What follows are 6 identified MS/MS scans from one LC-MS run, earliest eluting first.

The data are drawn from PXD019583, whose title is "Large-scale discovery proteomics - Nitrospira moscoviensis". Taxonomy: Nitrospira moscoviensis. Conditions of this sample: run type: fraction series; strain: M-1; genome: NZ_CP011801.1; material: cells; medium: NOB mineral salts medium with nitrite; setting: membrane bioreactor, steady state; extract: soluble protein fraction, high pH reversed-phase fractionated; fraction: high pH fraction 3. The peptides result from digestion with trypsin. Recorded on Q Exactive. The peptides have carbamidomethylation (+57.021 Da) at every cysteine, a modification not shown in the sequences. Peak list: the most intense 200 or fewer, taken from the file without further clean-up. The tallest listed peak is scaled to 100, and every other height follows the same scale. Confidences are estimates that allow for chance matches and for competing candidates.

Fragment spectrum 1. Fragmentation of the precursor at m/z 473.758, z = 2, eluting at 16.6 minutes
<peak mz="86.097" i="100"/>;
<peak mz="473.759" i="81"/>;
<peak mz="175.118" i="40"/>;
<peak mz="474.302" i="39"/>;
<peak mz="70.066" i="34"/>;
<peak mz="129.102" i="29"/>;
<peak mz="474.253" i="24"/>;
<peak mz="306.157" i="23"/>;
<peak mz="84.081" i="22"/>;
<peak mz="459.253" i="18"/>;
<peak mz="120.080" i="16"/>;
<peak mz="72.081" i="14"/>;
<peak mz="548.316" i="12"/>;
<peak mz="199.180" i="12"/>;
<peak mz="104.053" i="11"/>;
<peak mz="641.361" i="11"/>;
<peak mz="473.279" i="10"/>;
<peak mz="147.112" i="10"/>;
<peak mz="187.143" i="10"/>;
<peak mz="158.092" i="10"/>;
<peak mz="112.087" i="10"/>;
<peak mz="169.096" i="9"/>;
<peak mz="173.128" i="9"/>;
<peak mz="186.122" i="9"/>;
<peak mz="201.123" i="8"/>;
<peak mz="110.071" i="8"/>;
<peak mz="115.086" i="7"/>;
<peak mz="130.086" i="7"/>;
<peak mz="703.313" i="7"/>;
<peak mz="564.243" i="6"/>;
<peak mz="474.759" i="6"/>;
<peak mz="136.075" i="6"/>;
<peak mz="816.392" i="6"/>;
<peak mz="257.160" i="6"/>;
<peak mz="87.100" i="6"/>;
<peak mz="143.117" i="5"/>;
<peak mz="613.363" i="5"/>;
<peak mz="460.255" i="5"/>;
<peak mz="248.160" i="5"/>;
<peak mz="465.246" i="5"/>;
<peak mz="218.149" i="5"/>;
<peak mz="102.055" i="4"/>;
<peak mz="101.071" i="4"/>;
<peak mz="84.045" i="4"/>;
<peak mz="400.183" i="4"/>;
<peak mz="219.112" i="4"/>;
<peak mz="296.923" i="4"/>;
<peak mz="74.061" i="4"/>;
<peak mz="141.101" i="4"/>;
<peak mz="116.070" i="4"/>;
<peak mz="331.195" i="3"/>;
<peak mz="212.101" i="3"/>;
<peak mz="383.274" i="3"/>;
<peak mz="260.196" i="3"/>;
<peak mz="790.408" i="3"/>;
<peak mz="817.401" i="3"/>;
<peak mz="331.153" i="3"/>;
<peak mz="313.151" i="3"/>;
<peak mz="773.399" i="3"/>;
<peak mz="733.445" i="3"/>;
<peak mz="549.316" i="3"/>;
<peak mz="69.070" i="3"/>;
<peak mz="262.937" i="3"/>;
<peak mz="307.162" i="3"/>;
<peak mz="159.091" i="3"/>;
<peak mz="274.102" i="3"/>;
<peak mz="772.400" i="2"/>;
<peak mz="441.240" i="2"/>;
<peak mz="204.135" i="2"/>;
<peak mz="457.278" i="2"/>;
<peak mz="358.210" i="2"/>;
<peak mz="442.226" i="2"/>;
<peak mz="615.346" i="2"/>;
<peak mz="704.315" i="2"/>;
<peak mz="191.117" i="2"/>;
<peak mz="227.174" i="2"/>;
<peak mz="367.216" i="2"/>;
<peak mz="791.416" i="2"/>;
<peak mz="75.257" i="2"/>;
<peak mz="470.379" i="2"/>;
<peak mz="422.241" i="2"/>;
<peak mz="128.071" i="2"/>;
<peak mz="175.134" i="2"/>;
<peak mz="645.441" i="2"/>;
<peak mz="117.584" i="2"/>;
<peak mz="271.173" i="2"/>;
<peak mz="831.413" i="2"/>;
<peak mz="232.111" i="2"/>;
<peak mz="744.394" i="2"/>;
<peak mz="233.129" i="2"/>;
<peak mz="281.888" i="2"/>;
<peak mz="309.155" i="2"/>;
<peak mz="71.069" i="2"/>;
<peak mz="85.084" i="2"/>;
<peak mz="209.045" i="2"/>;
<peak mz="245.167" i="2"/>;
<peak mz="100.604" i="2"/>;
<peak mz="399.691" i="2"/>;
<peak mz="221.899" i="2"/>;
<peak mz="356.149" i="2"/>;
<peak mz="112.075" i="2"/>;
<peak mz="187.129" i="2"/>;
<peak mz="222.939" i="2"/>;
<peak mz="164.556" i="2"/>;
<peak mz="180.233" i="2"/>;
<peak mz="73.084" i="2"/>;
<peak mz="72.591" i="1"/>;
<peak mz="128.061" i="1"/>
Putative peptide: LLREEMR - 85%; alternatively another sequence or form - 15%
Modified residues: none
Calculated monoisotopic mass: 945.5066 Da
Observed mass: 945.501 Da
Peaks accounted for:
| m/z | ion |
|---|---|
| 84.045 | E-18 immonium |
| 86.097 | L/I immonium |
| 87.100 | L/I immonium+i |
| 102.055 | E immonium |
| 104.053 | M immonium |
| 112.087 | R-17 immonium |
| 158.092 | y1-17 |
| 175.118 | y1 |
| 199.180 | a2 |
| 227.174 | b2 |
| 306.157 | y2 |
| 307.162 | y2+i |
| 383.274 | b3 |
| 465.246 | prec-17^2 |
| 473.759 | prec^2 |
| 564.243 | y4 |
| 613.363 | a5 |
| 641.361 | b5 |
| 703.313 | y5-17 |
| 704.315 | y5-17+i |
| 772.400 | b6 |
| 816.392 | y6-17 |
| 817.401 | y6-17+i |

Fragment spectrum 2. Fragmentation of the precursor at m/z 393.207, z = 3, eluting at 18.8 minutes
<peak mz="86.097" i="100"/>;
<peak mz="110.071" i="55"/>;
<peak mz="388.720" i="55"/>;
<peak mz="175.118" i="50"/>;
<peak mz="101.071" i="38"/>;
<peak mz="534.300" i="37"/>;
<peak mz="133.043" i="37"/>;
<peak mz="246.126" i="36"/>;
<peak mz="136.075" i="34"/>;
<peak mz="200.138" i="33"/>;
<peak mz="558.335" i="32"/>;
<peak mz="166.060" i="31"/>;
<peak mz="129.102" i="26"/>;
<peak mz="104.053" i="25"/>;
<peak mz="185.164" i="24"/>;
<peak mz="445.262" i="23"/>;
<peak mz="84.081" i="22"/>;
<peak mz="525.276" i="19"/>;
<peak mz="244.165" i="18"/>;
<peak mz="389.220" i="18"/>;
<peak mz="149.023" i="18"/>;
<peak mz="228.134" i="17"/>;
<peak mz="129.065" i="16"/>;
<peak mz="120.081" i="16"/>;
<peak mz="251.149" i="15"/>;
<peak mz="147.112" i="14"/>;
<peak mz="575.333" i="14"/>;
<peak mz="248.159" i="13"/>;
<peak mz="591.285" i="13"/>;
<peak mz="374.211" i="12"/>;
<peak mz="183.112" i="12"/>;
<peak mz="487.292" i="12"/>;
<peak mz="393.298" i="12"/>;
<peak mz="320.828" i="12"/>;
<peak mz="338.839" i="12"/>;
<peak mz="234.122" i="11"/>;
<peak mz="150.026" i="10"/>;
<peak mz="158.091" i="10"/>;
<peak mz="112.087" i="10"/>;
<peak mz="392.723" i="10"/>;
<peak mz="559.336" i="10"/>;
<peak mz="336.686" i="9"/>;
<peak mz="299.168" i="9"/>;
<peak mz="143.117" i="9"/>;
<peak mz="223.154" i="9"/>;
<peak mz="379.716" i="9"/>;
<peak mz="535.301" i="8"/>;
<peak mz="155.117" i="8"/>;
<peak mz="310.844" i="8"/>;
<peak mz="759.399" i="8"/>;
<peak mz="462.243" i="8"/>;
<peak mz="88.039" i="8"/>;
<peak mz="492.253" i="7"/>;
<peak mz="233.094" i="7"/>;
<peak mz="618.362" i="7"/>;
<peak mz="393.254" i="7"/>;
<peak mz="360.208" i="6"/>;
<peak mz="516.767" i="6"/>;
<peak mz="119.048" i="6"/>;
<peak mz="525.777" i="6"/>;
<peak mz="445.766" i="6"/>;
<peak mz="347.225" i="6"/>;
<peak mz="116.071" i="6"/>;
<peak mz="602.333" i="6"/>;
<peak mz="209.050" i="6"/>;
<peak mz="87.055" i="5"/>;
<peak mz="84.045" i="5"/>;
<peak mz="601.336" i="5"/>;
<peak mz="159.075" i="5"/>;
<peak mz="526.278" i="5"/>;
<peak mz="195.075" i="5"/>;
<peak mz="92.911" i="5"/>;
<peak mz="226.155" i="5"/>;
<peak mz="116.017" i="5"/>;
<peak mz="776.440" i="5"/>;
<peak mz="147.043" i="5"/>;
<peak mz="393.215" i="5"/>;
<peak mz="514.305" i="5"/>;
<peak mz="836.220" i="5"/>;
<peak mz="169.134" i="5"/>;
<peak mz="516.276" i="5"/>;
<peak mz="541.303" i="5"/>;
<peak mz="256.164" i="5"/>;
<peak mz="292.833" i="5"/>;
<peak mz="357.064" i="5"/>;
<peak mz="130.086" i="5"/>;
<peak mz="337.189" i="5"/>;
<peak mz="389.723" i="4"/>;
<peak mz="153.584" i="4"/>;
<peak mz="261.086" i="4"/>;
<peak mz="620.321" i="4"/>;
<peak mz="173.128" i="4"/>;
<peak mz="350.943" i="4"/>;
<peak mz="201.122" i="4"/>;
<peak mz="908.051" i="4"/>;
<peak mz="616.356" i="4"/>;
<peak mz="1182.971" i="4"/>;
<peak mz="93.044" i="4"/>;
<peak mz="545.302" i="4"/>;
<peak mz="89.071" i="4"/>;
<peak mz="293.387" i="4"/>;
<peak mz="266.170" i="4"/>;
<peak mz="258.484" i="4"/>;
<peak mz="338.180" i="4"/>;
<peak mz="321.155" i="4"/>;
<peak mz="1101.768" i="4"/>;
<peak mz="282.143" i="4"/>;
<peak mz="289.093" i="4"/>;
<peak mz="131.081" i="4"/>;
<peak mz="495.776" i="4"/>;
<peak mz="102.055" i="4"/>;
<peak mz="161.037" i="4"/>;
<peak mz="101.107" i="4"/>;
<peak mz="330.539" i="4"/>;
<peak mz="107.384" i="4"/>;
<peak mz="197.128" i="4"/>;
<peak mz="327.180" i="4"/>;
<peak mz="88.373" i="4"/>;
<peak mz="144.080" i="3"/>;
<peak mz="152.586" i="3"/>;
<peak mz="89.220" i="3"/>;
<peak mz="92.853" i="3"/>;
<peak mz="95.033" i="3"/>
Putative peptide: GACIGTSSLRR - 99%
Modified residues: only the fixed ones
Calculated monoisotopic mass: 1176.6033 Da
Observed mass: 1176.599 Da
Peaks accounted for:
| m/z | ion |
|---|---|
| 86.097 | L/I immonium |
| 101.071 | a2 |
| 112.087 | R-17 immonium |
| 129.065 | b2 |
| 133.043 | C(cam) immonium |
| 158.091 | y1-17 |
| 175.118 | y1 |
| 266.170 | y4^2 |
| 289.093 | b3 |
| 360.208 | y6^2 |
| 379.716 | y7-18^2 |
| 388.720 | y7^2 |
| 389.220 | y7^2+i |
| 389.723 | y7^2+2i |
| 445.262 | y8^2 |
| 445.766 | y8^2+i |
| 514.305 | y4-17 |
| 516.276 | y9-18^2 |
| 516.767 | y9-17^2 |
| 525.276 | y9^2 |
| 525.777 | y9^2+i |
| 526.278 | y9^2+2i |
| 601.336 | y5-17 |
| 618.362 | y5 |
| 759.399 | y7-17 |
| 776.440 | y7 |

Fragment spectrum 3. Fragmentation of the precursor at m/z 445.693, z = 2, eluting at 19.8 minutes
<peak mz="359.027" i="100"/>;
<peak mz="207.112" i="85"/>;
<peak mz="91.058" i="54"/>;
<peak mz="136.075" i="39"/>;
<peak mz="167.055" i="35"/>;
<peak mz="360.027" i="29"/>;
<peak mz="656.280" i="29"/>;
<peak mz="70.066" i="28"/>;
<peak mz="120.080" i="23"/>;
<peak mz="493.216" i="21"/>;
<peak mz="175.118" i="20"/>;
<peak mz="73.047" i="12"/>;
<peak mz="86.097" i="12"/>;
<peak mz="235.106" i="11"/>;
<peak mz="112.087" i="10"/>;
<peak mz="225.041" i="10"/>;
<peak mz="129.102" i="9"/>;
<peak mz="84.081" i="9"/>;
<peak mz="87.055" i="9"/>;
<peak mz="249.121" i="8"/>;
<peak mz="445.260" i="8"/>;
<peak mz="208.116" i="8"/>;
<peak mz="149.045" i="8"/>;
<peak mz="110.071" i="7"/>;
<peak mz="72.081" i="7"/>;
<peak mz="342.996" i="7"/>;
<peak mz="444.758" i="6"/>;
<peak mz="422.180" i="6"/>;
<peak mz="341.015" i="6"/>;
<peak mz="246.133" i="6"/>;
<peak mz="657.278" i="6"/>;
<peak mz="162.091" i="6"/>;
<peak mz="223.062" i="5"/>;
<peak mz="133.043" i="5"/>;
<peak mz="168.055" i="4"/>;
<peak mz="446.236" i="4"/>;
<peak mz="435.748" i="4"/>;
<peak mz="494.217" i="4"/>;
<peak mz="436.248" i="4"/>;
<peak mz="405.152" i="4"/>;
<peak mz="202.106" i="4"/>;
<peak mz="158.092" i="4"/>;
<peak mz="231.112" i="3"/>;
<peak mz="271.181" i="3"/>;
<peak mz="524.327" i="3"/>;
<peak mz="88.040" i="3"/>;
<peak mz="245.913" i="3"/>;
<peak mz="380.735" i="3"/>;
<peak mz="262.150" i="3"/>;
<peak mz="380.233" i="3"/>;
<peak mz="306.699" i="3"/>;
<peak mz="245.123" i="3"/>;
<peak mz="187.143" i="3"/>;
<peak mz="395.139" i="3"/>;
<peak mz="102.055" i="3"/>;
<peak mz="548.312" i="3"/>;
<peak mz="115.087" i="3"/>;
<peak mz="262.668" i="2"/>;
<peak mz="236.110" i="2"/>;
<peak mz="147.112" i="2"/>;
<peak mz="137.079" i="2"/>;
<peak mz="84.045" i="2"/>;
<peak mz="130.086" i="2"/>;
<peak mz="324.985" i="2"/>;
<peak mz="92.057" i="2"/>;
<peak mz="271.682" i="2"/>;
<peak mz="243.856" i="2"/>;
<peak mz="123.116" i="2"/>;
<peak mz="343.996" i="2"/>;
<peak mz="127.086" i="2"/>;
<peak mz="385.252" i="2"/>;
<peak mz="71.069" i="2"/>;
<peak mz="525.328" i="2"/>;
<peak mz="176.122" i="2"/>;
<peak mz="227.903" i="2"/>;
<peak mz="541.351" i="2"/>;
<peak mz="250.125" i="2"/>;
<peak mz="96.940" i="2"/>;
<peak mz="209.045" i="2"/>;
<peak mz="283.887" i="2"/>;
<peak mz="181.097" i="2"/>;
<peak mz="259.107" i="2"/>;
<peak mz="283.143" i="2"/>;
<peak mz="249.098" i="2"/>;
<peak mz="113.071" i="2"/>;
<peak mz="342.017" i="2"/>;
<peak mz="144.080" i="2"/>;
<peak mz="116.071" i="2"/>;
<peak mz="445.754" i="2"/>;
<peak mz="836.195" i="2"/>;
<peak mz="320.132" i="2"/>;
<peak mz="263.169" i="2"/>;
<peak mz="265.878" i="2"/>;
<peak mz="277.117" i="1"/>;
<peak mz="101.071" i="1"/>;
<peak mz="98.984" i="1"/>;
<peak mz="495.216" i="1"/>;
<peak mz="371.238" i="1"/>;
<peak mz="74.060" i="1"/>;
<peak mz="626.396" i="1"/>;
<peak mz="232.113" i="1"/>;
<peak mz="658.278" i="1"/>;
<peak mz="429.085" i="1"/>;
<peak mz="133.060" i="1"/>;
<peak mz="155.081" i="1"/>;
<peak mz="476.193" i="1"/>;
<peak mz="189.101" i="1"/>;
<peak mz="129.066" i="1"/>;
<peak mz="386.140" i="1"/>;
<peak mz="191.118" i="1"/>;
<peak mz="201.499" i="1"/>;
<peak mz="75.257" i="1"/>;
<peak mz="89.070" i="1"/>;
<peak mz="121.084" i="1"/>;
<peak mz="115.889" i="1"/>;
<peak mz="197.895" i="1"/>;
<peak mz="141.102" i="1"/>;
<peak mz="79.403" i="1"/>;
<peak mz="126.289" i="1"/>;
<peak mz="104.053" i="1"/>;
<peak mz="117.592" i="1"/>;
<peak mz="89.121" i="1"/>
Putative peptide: SFYACSR - 99%
Modified residues: only the fixed ones
Calculated monoisotopic mass: 889.3752 Da
Observed mass: 889.371 Da
Peaks accounted for:
| m/z | ion |
|---|---|
| 112.087 | R-17 immonium |
| 120.080 | F immonium |
| 121.084 | F immonium+i |
| 133.043 | C(cam) immonium |
| 136.075 | Y immonium |
| 137.079 | Y immonium+i |
| 158.092 | y1-17 |
| 175.118 | y1 |
| 176.122 | y1+i |
| 207.112 | a2 |
| 208.116 | a2+i |
| 235.106 | b2 |
| 236.110 | b2+i |
| 245.123 | y2-17 |
| 262.150 | y2 |
| 320.132 | y5-17^2 |
| 395.139 | internal YAC |
| 405.152 | y3-17 |
| 422.180 | y3 |
| 476.193 | y4-17 |
| 493.216 | y4 |
| 494.217 | y4+i |
| 495.216 | y4+2i |
| 656.280 | y5 |
| 657.278 | y5+i |
| 658.278 | y5+2i |

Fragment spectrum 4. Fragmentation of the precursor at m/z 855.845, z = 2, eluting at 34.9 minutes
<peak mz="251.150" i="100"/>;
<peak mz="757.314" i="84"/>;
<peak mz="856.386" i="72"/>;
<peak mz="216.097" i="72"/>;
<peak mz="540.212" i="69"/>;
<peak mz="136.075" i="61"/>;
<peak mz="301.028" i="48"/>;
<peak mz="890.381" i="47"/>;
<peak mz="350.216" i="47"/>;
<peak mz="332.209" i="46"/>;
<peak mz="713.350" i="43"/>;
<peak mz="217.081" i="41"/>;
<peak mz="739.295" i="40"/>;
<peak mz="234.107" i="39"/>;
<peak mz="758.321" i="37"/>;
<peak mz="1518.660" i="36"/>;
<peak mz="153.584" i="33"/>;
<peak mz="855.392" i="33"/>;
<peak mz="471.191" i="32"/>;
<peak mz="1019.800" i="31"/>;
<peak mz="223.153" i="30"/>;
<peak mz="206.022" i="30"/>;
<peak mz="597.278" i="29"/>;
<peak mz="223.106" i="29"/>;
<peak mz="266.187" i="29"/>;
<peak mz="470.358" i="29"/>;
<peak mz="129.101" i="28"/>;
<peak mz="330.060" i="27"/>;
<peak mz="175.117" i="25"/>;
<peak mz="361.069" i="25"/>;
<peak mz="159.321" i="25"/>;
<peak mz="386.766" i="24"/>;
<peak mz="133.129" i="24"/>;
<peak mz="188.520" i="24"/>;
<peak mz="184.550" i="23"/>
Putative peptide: HLVCSCPPM(ox)ESYQS - 90%
Modified residues: oxidation on M9
Calculated monoisotopic mass: 1709.6848 Da
Observed mass: 1709.675 Da
Peaks accounted for:
| m/z | ion |
|---|---|
| 136.075 | Y immonium |
| 216.097 | y2-18 |
| 217.081 | y2-17 |
| 223.153 | a2 |
| 234.107 | y2 |
| 251.150 | b2 |
| 332.209 | b3-18 |
| 350.216 | b3 |
| 471.191 | internal PPM(ox)E |
| 597.278 | b5 |
| 739.295 | b12^2 |
| 757.314 | b6 |
| 758.321 | b6+i |
| 890.381 | y8-64 |

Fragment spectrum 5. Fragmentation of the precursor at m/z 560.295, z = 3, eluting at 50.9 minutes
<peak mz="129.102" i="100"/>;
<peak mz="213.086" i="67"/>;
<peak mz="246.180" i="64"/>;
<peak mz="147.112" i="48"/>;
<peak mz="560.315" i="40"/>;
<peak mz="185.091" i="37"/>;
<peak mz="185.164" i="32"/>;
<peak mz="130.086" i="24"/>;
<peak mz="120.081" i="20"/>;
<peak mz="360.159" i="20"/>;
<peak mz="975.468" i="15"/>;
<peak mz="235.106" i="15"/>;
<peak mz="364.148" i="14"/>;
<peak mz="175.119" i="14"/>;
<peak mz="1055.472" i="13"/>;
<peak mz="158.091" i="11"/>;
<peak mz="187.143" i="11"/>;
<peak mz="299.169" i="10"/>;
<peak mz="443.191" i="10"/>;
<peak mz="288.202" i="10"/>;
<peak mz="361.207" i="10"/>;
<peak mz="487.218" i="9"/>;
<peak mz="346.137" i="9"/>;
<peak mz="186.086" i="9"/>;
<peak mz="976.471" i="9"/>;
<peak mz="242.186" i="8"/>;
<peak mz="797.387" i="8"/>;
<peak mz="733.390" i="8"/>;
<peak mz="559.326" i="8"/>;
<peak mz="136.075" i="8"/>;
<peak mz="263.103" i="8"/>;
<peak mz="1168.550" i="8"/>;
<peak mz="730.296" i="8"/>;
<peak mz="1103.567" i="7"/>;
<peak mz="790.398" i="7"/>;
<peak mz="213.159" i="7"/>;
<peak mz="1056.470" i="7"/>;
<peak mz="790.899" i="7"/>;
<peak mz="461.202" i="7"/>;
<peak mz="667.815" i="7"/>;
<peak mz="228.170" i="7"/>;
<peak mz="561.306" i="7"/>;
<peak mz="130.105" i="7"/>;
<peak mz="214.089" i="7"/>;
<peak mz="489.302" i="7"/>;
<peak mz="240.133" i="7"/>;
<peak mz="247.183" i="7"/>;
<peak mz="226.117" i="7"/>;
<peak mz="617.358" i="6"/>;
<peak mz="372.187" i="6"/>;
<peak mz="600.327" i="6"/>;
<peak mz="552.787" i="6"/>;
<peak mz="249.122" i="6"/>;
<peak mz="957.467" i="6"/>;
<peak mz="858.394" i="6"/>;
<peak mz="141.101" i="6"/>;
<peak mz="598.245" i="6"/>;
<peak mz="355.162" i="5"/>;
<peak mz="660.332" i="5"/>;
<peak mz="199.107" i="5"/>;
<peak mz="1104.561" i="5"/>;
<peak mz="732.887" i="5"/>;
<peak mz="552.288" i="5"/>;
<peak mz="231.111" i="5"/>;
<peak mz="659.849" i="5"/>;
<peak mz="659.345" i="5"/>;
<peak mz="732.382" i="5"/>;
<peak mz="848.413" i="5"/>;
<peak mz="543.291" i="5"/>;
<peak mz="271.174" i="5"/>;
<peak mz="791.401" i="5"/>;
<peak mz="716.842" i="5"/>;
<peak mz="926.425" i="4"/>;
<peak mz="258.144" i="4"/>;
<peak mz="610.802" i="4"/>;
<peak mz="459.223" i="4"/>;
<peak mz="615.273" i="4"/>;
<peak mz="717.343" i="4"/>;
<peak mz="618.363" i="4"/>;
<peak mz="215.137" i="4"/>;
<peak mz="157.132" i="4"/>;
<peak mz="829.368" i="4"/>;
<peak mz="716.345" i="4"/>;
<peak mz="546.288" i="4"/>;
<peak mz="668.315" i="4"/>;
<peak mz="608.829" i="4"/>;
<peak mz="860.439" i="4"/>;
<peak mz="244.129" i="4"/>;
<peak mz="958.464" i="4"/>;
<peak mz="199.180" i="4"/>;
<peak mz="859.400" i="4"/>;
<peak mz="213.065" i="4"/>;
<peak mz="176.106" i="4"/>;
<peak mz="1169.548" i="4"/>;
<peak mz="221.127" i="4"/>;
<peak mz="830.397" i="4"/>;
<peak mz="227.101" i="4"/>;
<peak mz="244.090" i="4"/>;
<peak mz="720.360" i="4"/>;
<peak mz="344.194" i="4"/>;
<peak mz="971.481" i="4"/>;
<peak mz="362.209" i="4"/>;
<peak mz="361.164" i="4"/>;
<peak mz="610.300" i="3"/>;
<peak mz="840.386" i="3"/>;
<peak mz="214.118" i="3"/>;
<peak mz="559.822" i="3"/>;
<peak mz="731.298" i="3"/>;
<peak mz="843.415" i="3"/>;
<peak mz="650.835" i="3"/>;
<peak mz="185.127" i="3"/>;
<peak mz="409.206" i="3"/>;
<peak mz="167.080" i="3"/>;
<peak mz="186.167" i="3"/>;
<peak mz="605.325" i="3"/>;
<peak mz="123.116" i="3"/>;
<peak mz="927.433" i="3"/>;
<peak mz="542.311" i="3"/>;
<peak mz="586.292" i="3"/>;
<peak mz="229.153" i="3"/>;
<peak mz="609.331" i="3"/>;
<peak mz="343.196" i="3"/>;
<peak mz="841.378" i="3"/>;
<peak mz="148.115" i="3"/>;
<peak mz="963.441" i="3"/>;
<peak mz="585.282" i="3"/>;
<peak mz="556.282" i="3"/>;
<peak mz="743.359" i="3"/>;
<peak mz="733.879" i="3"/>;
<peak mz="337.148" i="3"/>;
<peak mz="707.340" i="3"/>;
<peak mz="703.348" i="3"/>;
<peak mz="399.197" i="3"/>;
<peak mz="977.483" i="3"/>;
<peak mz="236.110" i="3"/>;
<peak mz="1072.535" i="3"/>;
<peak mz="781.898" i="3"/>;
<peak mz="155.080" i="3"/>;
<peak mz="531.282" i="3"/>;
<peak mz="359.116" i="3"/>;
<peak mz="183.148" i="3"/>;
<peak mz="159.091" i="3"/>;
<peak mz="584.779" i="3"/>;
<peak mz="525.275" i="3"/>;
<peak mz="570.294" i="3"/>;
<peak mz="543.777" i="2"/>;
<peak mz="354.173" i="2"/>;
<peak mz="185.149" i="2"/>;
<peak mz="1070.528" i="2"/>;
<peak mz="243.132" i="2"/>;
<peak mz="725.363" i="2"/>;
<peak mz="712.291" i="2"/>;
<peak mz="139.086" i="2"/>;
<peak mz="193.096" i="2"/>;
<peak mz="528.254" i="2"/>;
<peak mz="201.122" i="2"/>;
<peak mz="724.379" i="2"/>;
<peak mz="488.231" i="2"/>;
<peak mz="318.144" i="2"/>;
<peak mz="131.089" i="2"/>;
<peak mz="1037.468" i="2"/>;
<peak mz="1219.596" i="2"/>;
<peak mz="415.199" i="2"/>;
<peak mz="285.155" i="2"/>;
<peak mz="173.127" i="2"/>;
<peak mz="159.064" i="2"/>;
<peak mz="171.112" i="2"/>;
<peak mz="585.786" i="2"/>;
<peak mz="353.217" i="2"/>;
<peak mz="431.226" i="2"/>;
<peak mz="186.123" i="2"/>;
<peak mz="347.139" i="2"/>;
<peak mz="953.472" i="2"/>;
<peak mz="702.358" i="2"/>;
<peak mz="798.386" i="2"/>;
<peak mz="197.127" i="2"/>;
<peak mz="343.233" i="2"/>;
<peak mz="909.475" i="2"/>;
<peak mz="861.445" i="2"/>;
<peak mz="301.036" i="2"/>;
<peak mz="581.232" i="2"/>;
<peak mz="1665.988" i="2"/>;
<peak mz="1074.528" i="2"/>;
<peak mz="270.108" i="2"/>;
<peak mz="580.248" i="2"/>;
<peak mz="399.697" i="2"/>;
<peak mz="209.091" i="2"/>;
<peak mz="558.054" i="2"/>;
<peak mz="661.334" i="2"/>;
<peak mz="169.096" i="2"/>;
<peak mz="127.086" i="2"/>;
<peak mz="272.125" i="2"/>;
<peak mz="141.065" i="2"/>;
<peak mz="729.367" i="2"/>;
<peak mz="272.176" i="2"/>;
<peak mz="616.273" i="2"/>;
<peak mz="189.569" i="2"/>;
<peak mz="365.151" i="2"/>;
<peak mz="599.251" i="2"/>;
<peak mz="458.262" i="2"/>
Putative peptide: LVNALIEEHENEIR - 90%
Modified residues: none
Calculated monoisotopic mass: 1677.8686 Da
Observed mass: 1677.863 Da
Peaks accounted for:
| m/z | ion |
|---|---|
| 158.091 | y1-17 |
| 175.119 | y1 |
| 185.164 | a2 |
| 186.167 | a2+i |
| 213.159 | b2 |
| 271.174 | y2-17 |
| 272.176 | y2-17+i |
| 288.202 | y2 |
| 399.197 | y6^2 |
| 399.697 | y6^2+i |
| 531.282 | y4 |
| 584.779 | y9^2 |
| 585.282 | y9^2+i |
| 585.786 | y9^2+2i |
| 586.292 | y9^2+3i |
| 660.332 | y5 |
| 661.334 | y5+i |
| 797.387 | y6 |
| 798.386 | y6+i |
| 926.425 | y7 |
| 927.433 | y7+i |
| 1037.468 | y8-18 |
| 1055.472 | y8 |
| 1056.470 | y8+i |
| 1168.550 | y9 |
| 1169.548 | y9+i |

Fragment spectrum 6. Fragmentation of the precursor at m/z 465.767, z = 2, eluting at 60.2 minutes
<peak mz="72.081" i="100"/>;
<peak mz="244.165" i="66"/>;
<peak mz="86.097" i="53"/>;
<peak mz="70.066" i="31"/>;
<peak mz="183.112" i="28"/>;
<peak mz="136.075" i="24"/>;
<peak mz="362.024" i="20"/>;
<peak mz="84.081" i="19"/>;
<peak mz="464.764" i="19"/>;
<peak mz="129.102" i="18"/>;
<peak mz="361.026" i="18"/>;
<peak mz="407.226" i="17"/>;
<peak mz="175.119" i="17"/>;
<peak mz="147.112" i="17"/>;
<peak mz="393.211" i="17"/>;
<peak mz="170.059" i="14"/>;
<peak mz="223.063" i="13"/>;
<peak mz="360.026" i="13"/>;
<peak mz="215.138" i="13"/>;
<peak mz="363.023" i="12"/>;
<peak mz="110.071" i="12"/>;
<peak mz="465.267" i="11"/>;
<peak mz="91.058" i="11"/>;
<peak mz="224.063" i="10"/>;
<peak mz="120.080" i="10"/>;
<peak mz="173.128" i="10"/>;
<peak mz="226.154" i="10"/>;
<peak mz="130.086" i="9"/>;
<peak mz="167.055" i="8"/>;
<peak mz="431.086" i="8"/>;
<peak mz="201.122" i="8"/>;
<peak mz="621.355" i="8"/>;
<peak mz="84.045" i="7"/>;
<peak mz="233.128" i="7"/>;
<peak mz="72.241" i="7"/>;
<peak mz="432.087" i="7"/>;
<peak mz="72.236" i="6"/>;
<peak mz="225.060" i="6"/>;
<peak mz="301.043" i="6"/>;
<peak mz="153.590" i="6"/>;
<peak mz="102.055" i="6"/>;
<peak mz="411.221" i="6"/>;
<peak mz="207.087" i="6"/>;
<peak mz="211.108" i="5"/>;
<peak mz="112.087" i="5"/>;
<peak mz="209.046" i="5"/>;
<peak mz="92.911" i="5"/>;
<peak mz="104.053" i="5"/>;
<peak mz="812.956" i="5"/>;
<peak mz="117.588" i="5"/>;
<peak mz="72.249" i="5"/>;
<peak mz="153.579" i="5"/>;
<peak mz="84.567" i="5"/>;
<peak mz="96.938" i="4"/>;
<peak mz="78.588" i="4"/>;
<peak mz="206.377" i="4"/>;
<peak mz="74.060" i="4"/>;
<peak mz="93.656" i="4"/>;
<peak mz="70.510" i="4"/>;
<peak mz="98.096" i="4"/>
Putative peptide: (pyro)-QVVTLYPK - 99%
Modified residues: cyclisation to pyroglutamate on the N-terminus
Calculated monoisotopic mass: 929.5222 Da
Observed mass: 929.519 Da
Peaks accounted for:
| m/z | ion |
|---|---|
| 70.066 | P immonium |
| 72.081 | V immonium |
| 74.060 | T immonium |
| 84.045 | a1 |
| 84.081 | K-17 immonium |
| 86.097 | L/I immonium |
| 129.102 | y1-18 |
| 130.086 | y1-17 |
| 136.075 | Y immonium |
| 147.112 | y1 |
| 173.128 | internal VT-28 |
| 183.112 | a2 |
| 201.122 | internal VT |
| 211.108 | b2 |
| 215.138 | internal TL |
| 226.154 | y2-18 |
| 244.165 | y2 |
| 393.211 | b4-18 |
| 407.226 | y3 |
| 411.221 | b4 |
| 621.355 | y5 |